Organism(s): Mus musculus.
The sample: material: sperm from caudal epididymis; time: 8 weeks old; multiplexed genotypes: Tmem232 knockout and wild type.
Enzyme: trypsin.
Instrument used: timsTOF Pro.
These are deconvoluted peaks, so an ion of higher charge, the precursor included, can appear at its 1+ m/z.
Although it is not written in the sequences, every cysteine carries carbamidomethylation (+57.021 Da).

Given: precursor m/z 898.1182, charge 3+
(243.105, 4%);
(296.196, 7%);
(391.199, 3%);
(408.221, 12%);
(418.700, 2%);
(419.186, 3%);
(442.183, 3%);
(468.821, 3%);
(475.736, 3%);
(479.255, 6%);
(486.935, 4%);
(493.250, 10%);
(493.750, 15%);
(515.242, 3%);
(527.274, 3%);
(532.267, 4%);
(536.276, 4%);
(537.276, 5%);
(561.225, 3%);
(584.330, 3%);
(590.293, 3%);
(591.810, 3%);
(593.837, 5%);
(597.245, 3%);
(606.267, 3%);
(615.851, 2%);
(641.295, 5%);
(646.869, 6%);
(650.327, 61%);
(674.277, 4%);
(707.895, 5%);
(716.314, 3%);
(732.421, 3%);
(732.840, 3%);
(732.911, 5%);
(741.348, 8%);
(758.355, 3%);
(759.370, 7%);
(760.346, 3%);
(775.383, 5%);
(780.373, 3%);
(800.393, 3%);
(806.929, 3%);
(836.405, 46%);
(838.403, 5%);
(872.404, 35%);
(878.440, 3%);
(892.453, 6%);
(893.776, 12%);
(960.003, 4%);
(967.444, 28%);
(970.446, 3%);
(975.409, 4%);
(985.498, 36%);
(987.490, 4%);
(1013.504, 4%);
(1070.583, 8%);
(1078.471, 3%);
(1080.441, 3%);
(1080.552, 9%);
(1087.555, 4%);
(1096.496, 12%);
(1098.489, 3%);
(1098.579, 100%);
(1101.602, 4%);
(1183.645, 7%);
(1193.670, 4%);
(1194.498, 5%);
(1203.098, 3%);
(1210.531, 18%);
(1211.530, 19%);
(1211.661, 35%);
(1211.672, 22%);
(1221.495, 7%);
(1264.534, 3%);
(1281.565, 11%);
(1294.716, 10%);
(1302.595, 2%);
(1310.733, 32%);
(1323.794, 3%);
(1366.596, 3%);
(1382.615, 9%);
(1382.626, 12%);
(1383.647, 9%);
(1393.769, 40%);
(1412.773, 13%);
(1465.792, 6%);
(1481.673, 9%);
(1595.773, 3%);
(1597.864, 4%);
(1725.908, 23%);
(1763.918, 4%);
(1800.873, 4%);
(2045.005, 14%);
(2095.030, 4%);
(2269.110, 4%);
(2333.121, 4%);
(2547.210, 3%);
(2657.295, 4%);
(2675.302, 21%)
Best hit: LREETENLLIVTANEMWNQFNK [0.99]
PTMs: none
Elemental formula: C118H186N32O38S
Error: +0.0 ppm
Share of listed intensity explained: 65%
Cleavages seen: 14 of 21
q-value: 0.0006
Protein match: Tektin-3 (Tekt3, Q6X6Z7)
Taxon: Mus musculus
Neutral mass: 2691.333 Da
Order not fixed by the main ion series: L1-E6, F20-K22
Identified fragments: 391.199 [y(3)-NH3] | 408.221 [y(3)] | 418.700 [y(6)++] | 493.250 [b(8)++] | 536.276 [y(4)] | 597.245 [y(9)-NH3++] | 641.295 [y(10)++] | 646.869 [b(11)-H2O++] | 650.327 [y(5)] | 732.840 [y(12)-NH3++] | 732.911 [b(13)-H2O++] | 741.348 [y(12)++] | 758.355 [b(6)] | 836.405 [y(6)] | 872.404 [b(7)] | 892.453 [precursor-NH3+++] | 967.444 [y(7)] | 985.498 [b(8)] | 1013.504 [b(17)-NH3++] | 1070.583 [a(9)] | 1078.471 [y(8)-H2O] | 1080.552 [b(9)-H2O] | 1096.496 [y(8)] | 1098.579 [b(9)] | 1193.670 [b(10)-H2O] | 1203.098 [y(20)-H2O++] | 1210.531 [y(9)] | 1211.530 [y(9) 13C] | 1211.661 [b(10)] | 1264.534 [y(10)-NH3] | 1281.565 [y(10)] | 1310.733 [b(11)] | 1382.615 [y(11)] | 1393.769 [b(12)-H2O] | 1465.792 [b(13)-NH3] | 1481.673 [y(12)] | 1725.908 [b(15)]